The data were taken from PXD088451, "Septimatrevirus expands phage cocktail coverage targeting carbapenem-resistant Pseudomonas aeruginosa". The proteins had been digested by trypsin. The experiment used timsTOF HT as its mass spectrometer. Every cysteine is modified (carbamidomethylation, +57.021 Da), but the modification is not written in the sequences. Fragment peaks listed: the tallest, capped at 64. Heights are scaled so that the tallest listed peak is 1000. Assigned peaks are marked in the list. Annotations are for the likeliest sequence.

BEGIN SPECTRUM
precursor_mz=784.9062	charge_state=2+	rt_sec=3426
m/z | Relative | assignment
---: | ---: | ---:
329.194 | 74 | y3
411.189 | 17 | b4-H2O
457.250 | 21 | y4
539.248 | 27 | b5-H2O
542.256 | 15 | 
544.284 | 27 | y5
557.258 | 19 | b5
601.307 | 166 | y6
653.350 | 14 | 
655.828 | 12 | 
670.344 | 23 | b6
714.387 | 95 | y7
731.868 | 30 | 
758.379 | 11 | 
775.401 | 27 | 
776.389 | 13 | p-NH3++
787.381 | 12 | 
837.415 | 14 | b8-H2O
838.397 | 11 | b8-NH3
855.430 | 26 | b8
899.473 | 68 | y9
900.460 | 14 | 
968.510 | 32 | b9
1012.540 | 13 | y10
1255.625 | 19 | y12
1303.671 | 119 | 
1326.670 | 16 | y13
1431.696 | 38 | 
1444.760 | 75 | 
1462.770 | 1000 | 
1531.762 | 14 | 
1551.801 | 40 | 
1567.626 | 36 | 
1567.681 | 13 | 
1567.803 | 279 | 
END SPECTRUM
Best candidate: ELADQLNALGSQPGR 0.99
PTMs: none
Chemical formula: C65H109N21O24
Calculated monoisotopic mass: 1567.7954 Da
Mass error: +1.5 ppm